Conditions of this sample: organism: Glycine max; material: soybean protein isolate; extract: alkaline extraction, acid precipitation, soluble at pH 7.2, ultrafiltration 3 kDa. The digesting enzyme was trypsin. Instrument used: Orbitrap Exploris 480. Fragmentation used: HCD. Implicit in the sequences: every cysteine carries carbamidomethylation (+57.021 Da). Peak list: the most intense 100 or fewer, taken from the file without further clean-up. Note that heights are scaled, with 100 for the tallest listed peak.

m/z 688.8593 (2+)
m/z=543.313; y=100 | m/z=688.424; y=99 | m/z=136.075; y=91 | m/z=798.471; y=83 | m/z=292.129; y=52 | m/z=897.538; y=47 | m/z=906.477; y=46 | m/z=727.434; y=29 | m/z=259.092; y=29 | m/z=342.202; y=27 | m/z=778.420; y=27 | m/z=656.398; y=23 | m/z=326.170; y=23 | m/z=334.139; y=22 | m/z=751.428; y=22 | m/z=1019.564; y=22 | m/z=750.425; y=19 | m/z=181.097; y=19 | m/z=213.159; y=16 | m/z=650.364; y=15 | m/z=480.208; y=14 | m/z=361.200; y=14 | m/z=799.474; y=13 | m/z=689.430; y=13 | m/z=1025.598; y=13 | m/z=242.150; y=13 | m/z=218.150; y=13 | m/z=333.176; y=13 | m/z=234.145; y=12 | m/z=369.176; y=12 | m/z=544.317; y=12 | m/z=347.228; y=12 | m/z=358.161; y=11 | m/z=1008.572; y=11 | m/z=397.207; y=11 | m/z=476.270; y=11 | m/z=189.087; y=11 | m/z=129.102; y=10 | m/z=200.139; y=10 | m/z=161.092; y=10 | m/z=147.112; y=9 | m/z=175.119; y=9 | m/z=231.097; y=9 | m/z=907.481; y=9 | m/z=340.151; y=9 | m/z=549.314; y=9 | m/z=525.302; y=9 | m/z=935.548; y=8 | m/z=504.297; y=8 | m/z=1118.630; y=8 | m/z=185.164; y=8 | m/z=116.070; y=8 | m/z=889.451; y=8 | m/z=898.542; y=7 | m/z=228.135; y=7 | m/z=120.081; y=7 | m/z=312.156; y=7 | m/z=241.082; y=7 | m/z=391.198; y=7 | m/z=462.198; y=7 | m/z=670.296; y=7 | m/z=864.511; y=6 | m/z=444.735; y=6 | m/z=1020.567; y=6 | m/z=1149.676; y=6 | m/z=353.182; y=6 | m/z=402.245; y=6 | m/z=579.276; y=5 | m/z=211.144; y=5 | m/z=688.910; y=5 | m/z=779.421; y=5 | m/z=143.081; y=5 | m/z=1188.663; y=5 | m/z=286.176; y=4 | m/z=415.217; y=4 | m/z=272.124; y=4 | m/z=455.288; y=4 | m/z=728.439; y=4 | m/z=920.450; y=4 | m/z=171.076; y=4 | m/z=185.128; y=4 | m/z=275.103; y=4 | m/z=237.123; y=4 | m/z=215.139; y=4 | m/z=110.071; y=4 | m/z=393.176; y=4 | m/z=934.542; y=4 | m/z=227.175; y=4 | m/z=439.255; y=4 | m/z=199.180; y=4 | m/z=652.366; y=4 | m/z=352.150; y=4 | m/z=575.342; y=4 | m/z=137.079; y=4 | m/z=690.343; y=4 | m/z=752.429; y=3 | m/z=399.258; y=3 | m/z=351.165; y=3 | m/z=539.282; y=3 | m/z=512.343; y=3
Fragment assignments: 175.119: y1 | 402.245: y3 | 549.314: y4 | 650.364: y5 | 778.420: y6 | 906.477: y7 | 1019.564: y8 | 1118.630: y9 | 259.092: b2 | 358.161: b3 | 889.451: y7-NH3 | 444.735: y7-H2O++ | 241.082: b2-H2O | 340.151: b3-H2O | 231.097: a2 | 120.081: imm F | 779.421: y6 13C | 907.481: y7 13C | 1020.567: y8 13C
Candidate: EEVIQQTFNLR
Match confidence: almost certain
Monoisotopic mass: 1375.7096 Da; Bonds covered: 8 of 10; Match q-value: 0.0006; Protein: Glycinin G3 (GY3, P11828); Location: 443-453; Species: Glycine max; Specificity: one end was not made by the enzyme; Residues whose order the peaks leave open: N9-L10